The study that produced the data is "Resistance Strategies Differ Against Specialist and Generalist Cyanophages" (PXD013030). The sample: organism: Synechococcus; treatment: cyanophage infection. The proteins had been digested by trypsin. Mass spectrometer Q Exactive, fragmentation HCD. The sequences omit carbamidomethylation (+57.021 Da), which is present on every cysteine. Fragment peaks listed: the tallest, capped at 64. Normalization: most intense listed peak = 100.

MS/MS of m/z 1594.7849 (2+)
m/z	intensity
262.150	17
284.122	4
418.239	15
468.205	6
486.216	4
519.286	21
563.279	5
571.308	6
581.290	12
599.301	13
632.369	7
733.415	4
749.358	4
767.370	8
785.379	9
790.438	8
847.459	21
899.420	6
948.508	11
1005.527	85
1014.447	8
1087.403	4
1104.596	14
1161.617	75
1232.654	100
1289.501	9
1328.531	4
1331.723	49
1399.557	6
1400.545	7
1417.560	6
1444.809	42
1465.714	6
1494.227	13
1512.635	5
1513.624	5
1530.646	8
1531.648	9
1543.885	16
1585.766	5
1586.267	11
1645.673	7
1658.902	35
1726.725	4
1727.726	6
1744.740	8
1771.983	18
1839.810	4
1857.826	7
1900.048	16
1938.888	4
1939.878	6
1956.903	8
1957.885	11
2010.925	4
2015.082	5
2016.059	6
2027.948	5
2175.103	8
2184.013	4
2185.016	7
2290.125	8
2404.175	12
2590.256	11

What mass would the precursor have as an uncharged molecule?
3187.555 Da, calculated as (m/z − 1.00728) × 2.

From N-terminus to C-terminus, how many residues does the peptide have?
Length: 32 residues.

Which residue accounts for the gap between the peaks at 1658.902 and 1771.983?
The peaks are 113.081 apart, matching leucine or isoleucine (L/I) with residue mass 113.084.

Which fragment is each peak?
- y2 +SR, 262.15
- y4 +GV, 418.24
- y5 +T, 519.29
- y6 +I, 632.37
- y7 +T, 733.42
- y8 +G, 790.44
- y9 +G, 847.46
- y10 +T, 948.51
- y11 +G, 1005.53
- y12 +V, 1104.60
- y13 +G, 1161.62
- y14 +A, 1232.65
- y15 +V, 1331.72
- y16 +L, 1444.81
- y17 +V, 1543.89
- y18 +D, 1658.90
- y19 +I, 1771.98
- y21 +GA, 1900.05
- y22 +D, 2015.08
- y23 +C, 2175.10
- y24 +D, 2290.13
- y25 +N, 2404.18
- y26 +W, 2590.26
- b5, 486.22
- b6 +I, 599.30
- b7 +W, 785.38
- b8 +N, 899.42
- b9 +D, 1014.45
- b11 +CD, 1289.50
- b13 +GA, 1417.56
- b14 +I, 1530.65
- b15 +D, 1645.67
- b16 +V, 1744.74
- b17 +L, 1857.83
- b18 +V, 1956.90
- b21 +AGV, 2184.01
- b5-H2O, 468.21
- b6-H2O, 581.29
- b7-H2O, 767.37
- b13-H2O, 1399.56
- b13-NH3, 1400.55
- b14-H2O, 1512.64
- b14-NH3, 1513.62
- b16-H2O, 1726.73
- b16-NH3, 1727.73
- b17-H2O, 1839.81
- b18-H2O, 1938.89
- b18-NH3, 1939.88
- a6, 571.31
- precursor-H2O++, 1585.77
- precursor-NH3++, 1586.27
- internal-GPE, 284.12
- b14 isotope, 1531.65
- b21 isotope, 2185.02

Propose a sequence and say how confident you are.
#1 TTGPEIWNDCDGAIDVLVAGVGTGGTITGVSR [almost certain]